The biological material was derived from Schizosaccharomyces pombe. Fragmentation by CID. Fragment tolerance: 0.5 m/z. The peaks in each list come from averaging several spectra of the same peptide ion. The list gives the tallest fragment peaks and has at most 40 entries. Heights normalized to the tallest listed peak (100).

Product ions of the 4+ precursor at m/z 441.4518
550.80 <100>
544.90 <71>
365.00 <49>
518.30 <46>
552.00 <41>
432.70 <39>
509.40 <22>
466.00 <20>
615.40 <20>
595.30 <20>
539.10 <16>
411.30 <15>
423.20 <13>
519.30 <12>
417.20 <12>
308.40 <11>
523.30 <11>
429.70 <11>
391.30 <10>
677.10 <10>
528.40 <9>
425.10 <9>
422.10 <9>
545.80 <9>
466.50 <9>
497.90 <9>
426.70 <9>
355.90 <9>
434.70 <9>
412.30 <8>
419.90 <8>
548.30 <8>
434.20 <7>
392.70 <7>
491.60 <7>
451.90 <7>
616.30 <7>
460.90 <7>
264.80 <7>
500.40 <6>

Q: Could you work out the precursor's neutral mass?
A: 1761.778 Da, found by subtracting 1.00728 from the m/z and multiplying the difference by 4.

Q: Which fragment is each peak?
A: [(550.80, "y14+++"), (365.00, "y6++"), (518.30, "b9++"), (509.40, "b9-H2O++"), (466.00, "y8++"), (615.40, "y5+"), (595.30, "y11++"), (411.30, "b3+"), (417.20, "b7++"), (308.40, "y5++"), (523.30, "y9++"), (391.30, "y3+"), (677.10, "y12++"), (528.40, "y4+"), (616.30, "y5+ isotope"), (460.90, "b8++"), (264.80, "y4++")]

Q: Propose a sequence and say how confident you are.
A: IC[Carbamidomethyl]HYSGDSDISHFPK, confident